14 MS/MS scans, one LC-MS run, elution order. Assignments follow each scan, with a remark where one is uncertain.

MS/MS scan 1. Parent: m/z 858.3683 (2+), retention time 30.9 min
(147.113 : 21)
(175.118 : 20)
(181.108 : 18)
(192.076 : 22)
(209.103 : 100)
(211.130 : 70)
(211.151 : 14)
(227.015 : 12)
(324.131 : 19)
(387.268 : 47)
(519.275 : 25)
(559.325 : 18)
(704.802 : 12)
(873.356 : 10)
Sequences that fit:
1) AHDENNEC[Carbamidomethyl]NIGDTVK: highly likely, 90%
Modified residues: carbamidomethylation on C8
Calculated mass: 1714.7217 Da
Precursor mass error: +0.2 ppm
Residues whose order the peaks leave open: A1-H2, E4-I10, G11-V14
Assigned peaks:
147.113,y1
181.108,a2
209.103,b2
324.131,b3
519.275,y5

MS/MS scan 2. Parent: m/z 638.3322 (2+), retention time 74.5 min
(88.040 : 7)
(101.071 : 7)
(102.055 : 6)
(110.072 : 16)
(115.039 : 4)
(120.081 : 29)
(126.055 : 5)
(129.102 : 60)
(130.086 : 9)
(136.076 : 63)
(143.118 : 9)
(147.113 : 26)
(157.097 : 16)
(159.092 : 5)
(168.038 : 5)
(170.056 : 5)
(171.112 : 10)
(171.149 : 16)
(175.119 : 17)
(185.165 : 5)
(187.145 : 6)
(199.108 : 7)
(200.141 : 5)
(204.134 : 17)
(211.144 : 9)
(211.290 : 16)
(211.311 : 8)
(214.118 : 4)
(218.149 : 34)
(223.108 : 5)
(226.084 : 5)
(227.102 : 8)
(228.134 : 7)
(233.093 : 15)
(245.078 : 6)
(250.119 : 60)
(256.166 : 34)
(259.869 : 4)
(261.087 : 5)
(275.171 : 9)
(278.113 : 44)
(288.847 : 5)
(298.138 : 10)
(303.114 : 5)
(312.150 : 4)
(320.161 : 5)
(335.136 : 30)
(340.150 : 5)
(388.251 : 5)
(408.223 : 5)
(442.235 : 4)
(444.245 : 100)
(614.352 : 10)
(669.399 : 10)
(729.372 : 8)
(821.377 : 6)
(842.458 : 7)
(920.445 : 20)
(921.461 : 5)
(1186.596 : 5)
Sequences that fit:
1) NYGVIDGIPEAK: about even, 50%
2) NYGVLDGIPEAK: about even, 50%
These differ only by I and L, which have the same mass.
Assigned peaks under the best match:
88.040,imm. D
102.055,imm. E
129.102,y1-H2O
130.086,y1-NH3
136.076,imm. Y
143.118,GI-CO internal
147.113,y1
157.097,GV internal
171.112,GI internal
199.108,PE-CO internal
200.141,y2-H2O
211.144,IP internal
218.149,y2
227.102,PE internal
250.119,a2
261.087,b2-NH3
278.113,b2
298.138,PEA internal
320.161,YGV internal
335.136,b3
444.245,y4
614.352,y6
729.372,y7
842.458,y8

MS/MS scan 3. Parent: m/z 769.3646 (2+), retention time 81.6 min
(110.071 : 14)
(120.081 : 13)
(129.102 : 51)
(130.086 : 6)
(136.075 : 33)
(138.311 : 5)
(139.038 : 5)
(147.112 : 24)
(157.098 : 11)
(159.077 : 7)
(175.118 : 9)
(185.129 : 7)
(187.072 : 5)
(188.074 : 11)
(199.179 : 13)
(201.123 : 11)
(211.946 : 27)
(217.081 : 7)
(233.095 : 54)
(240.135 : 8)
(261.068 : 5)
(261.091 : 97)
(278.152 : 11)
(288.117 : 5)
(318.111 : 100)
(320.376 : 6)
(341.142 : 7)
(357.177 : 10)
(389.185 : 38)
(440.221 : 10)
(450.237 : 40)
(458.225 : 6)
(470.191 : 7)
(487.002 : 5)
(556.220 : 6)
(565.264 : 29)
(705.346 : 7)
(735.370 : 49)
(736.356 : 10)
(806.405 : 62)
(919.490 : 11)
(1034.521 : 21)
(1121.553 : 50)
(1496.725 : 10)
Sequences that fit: no peptide assigned

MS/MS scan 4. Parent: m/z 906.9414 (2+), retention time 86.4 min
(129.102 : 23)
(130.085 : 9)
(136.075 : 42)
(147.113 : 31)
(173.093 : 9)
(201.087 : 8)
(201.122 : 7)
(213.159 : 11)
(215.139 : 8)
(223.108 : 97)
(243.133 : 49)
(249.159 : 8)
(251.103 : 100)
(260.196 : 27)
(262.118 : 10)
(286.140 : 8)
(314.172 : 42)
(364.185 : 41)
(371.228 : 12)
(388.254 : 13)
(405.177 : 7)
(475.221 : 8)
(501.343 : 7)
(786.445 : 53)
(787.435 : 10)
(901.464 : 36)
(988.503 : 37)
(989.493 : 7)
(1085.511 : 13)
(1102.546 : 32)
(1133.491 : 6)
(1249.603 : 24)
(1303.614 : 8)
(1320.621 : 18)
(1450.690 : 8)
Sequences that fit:
1) SYLEAFNSN[Deamidated]GNNLQLK: highly likely, 95%
Modified residues: deamidation on N9
Calculated mass: 1811.8690 Da
Precursor mass error: -0.4 ppm
Residues whose order the peaks leave open: S1-Y2, E4-A5, G10-N12
Assigned peaks:
129.102,y1-H2O
130.085,y1-NH3
136.075,imm. Y
147.113,y1
173.093,EA-CO internal
201.087,EA internal
215.139,LE-CO internal
223.108,a2
243.133,LE internal
251.103,b2
260.196,y2
262.118,FN internal
314.172,LEA internal
364.185,b3
371.228,y3-NH3
388.254,y3
475.221,b4-H2O
501.343,y4
786.445,y7
901.464,y8
988.503,y9
1085.511,y10-NH3
1102.546,y10
1249.603,y11
1303.614,y12-NH3

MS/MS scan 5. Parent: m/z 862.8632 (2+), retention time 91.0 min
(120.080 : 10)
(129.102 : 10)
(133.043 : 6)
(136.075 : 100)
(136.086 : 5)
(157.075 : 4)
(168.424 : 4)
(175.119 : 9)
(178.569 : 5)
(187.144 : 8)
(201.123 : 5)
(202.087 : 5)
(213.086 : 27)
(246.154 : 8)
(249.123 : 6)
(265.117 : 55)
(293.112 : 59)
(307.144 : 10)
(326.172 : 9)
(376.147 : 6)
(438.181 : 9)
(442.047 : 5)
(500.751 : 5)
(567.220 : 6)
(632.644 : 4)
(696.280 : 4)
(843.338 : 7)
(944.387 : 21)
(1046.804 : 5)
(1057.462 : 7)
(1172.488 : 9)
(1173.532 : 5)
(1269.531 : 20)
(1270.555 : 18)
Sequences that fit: none found

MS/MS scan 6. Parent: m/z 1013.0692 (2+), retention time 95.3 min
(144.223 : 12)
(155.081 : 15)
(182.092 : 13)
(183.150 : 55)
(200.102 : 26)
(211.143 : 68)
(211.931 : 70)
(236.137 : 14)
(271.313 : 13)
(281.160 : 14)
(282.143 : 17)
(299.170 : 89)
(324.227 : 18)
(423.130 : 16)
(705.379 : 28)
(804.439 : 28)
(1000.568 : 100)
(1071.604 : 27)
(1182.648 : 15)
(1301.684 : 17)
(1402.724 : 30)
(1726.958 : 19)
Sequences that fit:
1) QAVPLLTTEAPVVGTGIETK isolated at M+1: highly likely, 90%
Modified residues: none
Calculated mass: 2023.1201 Da
Residues whose order the peaks leave open: Q1-A2, P4-L6, T8-E9, P11-V12, G14-K20
Assigned peaks:
182.092,b2-H2O
183.150,PL-CO internal
200.102,b2
211.143,PL internal
281.160,b3-H2O
282.143,b3-NH3
299.170,b3
324.227,PLL internal
705.379,y7
804.439,y8
1000.568,y10
1071.604,y11
1182.648,y12-H2O
1301.684,y13
1402.724,y14

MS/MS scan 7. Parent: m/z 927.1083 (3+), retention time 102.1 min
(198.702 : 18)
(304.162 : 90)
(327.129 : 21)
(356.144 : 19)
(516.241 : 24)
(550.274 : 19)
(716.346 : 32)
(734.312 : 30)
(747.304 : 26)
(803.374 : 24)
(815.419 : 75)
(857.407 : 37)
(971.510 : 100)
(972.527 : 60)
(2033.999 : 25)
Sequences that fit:
1) AGAESANYPFC[Carbamidomethyl]TIDPNVGVVTVPDER isolated at M+1: about even, 60%
Assigned peaks:
304.162,y2
327.129,DPN internal
516.241,y4
716.346,y6
734.312,PFC[Carbamidomethyl]TID internal
747.304,b8-NH3
815.419,y7
971.510,y9

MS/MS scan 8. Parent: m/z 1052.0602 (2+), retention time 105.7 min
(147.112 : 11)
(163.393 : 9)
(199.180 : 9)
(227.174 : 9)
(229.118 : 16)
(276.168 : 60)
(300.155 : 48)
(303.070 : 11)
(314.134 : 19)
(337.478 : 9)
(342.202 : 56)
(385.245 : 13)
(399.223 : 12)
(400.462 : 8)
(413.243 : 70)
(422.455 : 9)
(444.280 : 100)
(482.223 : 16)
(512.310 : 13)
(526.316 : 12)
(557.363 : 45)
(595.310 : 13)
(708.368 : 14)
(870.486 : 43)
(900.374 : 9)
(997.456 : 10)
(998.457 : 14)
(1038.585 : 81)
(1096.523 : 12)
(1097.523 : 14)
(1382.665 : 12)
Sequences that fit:
1) LLDAIVEYM[Oxidation]PAPTDIPSIK isolated at M+1: almost certain, 99%
Modified residues: oxidation on M9
Calculated mass: 2101.1017 Da
Residues whose order the peaks leave open: V6-M9, P10-A11, P12-D14, P16-I18
Assigned peaks:
147.112,y1
199.180,a2
227.174,b2
229.118,LD internal
300.155,LDA internal
314.134,PTD internal
342.202,b3
385.245,a4
399.223,DAIV internal
413.243,b4
444.280,y4
482.223,PAPTD internal
526.316,b5
557.363,y5
595.310,PAPTDI internal
870.486,y8
1038.585,y10

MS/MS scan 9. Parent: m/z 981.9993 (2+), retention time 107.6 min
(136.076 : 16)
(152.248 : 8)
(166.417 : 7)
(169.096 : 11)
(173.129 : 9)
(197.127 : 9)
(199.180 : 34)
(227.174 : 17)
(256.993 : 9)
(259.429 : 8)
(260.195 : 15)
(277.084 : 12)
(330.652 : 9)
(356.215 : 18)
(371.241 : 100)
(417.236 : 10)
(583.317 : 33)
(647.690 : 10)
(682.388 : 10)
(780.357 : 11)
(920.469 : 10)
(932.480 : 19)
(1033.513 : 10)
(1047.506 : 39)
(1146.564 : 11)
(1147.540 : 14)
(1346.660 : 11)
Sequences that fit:
1) IIELM[Oxidation]EAVDSYVPDPVR isolated at M+1: almost certain, 99%
Modified residues: oxidation on M5
Calculated mass: 1960.9816 Da
Residues whose order the peaks leave open: L4-M5, E6-A7, S10-Y11, P13-D14, P15-R17
Assigned peaks:
136.076,imm. Y
197.127,VP internal
199.180,a2
227.174,b2
277.084,M[Oxidation]E internal
356.215,b3
371.241,y3
583.317,y5
682.388,y6
932.480,y8
1047.506,y9
1146.564,y10
1346.660,y12

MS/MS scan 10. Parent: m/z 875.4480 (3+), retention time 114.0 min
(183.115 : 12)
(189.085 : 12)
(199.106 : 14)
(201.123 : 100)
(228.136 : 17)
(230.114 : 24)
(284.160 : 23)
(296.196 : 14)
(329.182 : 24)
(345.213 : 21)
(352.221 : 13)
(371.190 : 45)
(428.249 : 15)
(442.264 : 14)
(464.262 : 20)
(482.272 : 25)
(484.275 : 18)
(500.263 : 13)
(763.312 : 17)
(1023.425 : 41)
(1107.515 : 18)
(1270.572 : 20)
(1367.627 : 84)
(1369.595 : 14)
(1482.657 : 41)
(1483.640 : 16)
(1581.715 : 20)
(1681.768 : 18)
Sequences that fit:
1) TVSTILTQVVVDPYDEAFYHPTK isolated at M+1: highly likely, 90%
Modified residues: none
Calculated mass: 2622.3217 Da
Residues whose order the peaks leave open: T1-V2, S3-V10, D15-Y19, P21-K23
Assigned peaks:
183.115,b2-H2O
189.085,ST internal
199.106,PT internal
201.123,b2
228.136,QV internal
230.114,TQ internal
329.182,TQV internal
345.213,y3
371.190,b4-H2O
428.249,TQVV internal
442.264,LTQV internal
464.262,y4-H2O
482.272,y4
484.275,b5-H2O
1107.515,y9
1270.572,y10
1367.627,y11
1482.657,y12
1581.715,y13

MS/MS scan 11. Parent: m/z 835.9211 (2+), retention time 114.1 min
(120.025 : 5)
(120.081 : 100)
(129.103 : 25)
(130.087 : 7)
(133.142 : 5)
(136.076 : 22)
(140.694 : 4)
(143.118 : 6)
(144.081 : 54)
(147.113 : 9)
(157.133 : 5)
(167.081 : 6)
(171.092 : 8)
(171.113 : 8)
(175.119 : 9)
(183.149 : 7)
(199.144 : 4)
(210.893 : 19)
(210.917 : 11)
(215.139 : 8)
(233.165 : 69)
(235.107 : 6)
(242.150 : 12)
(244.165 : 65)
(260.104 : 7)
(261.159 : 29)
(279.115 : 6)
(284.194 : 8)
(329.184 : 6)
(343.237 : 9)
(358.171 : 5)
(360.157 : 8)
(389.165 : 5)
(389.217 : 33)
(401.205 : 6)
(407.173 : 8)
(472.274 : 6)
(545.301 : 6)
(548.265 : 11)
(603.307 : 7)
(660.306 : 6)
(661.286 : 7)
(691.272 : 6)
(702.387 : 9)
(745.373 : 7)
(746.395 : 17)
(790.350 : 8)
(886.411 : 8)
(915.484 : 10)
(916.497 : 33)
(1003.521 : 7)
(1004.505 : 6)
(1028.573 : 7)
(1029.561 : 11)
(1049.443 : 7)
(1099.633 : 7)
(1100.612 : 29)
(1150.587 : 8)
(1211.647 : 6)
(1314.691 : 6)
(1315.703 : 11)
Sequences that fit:
1) FIQMFSDVVMEVPK isolated at M+1: almost certain, 99%
Modified residues: none
Calculated mass: 1668.8255 Da
Residues whose order the peaks leave open: F1-I2, D7-V8
Assigned peaks:
120.081,imm. F
129.103,y1-H2O
130.087,y1-NH3
147.113,y1
199.144,VV internal
233.165,a2
235.107,FS internal
242.150,IQ internal
244.165,y2
260.104,QM internal
261.159,b2
279.115,MF internal
343.237,y3
360.157,VME internal
389.217,b3
401.205,SDVV internal
407.173,QMF internal
472.274,y4
603.307,y5
702.387,y6
916.497,y8
1003.521,y9
1150.587,y10

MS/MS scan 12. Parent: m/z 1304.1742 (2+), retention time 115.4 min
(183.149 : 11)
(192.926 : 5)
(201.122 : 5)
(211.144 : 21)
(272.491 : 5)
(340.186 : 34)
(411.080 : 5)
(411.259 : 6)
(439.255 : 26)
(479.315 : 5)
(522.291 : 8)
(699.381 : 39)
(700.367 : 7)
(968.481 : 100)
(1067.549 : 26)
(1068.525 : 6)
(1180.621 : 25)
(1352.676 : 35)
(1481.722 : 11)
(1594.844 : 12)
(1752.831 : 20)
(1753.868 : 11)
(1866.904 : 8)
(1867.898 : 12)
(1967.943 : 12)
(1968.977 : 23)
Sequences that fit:
1) SLPIEVTNGTLEGDIVPGDITFYR isolated at M+1: highly likely, 90%
Modified residues: none
Calculated mass: 2605.3275 Da
Residues whose order the peaks leave open: S1-L2, P3-I4, E5-V6, N8-L11, G13-D14, P17-D19, I20-R24
Assigned peaks:
183.149,LP-CO internal
201.122,b2
211.144,LP internal
340.186,PIE internal
411.259,b4
439.255,PIEV internal
522.291,b5-H2O
699.381,y5
968.481,y8
1067.549,y9
1180.621,y10
1352.676,y12
1481.722,y13
1866.904,y17
1867.898,y17 iso1
1967.943,y18

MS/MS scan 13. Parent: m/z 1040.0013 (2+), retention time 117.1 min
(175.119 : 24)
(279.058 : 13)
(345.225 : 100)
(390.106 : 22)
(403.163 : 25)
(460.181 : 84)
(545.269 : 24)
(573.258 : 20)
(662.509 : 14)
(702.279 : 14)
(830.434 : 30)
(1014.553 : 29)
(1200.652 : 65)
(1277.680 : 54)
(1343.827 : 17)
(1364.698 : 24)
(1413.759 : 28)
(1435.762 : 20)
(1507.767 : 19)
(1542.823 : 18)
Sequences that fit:
1) C[Carbamidomethyl]NDFGAGGVSVAIGELADGLR isolated at M+1: highly likely, 90%
Modified residues: carbamidomethylation on C1
Calculated mass: 2076.9899 Da
Residues whose order the peaks leave open: C1-D3, F4-A6, G7-V9, S10-V11, A12-I13, G14-D18, G19-L20
Assigned peaks:
175.119,y1
345.225,y3
390.106,b3
830.434,y8
1014.553,y10
1200.652,y12
1413.759,y15

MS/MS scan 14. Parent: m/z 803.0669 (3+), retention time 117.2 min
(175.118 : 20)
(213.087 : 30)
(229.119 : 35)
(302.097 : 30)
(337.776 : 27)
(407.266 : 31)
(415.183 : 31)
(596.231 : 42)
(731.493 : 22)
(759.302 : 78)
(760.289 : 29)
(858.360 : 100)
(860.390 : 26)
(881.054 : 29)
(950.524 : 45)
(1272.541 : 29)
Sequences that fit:
1) EHDDVYVLDADLAAATQTAIFK isolated at M+1: highly likely, 90%
Modified residues: none
Calculated mass: 2405.1751 Da
Residues whose order the peaks leave open: E1-V5, L8-D11, L12-A13, A14-A19, I20-K22
Assigned peaks:
229.119,LD internal
302.097,DAD internal
407.266,y3
415.183,LDAD internal
596.231,b5
759.302,b6
858.360,b7
950.524,y9
1272.541,b11

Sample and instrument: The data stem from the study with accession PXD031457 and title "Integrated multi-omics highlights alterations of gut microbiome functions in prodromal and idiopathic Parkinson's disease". Protein cleavage by trypsin. Recorded on Q Exactive HF.